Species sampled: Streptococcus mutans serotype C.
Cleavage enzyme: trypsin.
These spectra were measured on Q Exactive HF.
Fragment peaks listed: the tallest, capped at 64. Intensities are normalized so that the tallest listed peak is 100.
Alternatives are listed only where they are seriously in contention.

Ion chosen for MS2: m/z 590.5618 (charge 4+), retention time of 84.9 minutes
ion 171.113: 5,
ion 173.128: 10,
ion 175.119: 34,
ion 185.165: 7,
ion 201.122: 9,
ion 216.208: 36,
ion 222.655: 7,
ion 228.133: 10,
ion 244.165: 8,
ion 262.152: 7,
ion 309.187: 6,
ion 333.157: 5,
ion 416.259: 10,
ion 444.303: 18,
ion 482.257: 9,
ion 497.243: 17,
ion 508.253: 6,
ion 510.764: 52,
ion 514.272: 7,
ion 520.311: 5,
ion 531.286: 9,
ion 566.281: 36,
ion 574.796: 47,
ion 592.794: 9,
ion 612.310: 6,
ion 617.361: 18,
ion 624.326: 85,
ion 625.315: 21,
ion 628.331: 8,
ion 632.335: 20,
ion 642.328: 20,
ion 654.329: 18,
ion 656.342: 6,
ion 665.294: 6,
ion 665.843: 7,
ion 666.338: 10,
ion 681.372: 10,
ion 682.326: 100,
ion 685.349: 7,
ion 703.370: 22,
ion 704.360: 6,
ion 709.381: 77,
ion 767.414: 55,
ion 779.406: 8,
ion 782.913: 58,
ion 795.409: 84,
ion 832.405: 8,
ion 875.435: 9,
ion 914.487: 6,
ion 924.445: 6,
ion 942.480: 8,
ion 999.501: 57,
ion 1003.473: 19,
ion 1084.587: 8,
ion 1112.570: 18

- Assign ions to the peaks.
  175.119 y(1) +R | 444.303 y(3) +LR | 222.655 y(3)++ | 482.257 y(8)++ | 510.764 y(9)++ +G | 574.796 y(10)++ +Q | 624.326 y(11)++ +V | 709.381 y(13)++ +GI | 782.913 y(14)++ +F | 497.243 b(4) | 682.326 b(6) +QG | 795.409 b(7) +L | 942.480 b(8) +F | 999.501 b(9) +G | 1112.570 b(10) +I | 875.435 y(7)-NH3 | 566.281 y(10)-NH3++ | 665.294 b(6)-NH3 | 333.157 b(6)-NH3++ | 654.329 a(6) | 767.414 a(7) | 914.487 a(8) | 1084.587 a(10) | 171.113 internal GL | 228.133 internal VQ

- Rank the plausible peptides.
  {"RPQDQGLFGIVQGAGFEDLRR": "confident"}

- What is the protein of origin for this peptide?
  Queuine tRNA-ribosyltransferase (tgt, Q8DVZ3), residues 182 to 202.